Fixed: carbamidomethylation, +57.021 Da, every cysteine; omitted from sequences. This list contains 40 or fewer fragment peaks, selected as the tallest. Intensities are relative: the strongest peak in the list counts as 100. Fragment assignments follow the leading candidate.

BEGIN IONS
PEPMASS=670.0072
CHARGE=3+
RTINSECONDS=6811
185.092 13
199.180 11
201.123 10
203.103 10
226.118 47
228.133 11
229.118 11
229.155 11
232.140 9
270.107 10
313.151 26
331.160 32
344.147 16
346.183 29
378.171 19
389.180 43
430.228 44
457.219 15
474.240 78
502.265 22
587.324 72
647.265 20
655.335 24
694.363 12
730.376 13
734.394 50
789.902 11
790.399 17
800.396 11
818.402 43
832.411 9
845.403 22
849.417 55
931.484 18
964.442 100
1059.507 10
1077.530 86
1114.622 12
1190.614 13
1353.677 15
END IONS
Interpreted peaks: 185.092 -> b2-18, 201.123 -> LD-28 internal, 203.103 -> b2, 226.118 -> PQ internal, 228.133 -> QV internal, 229.118 -> LD internal, 232.140 -> y2, 313.151 -> b3-18, 331.160 -> b3, 344.147 -> LDD internal, 346.183 -> y3, 389.180 -> PQY internal, 430.228 -> b4, 457.219 -> y4-17, 474.240 -> y4, 502.265 -> PQYI internal, 587.324 -> y5, 655.335 -> b6, 730.376 -> PQYILD internal, 734.394 -> y6, 789.902 -> y13^2+, 790.399 -> y13^2+ isotope, 800.396 -> b7-18, 818.402 -> b7, 849.417 -> y7, 931.484 -> b8, 964.442 -> y8, 1059.507 -> y9-18, 1077.530 -> y9, 1190.614 -> y10, 1353.677 -> y11
Hits:
1. TTQVPQYILDDFIQNGR [secure, 99%]
Elemental formula: C89H138N24O29 | Explained intensity: 88% | Bond coverage: 13 of 16 | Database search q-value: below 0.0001

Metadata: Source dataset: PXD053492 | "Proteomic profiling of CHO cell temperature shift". The biological source of the sample is Cricetulus griseus. Sample details: strain: CHO-K1 (monoclonal antibody producing); material: cells; medium: SFM-II; treatment: temperature shift to 31 °C. Proteins were subjected to digestion with trypsin. Mass spectrometer: Orbitrap Eclipse. Fragmentation method: HCD.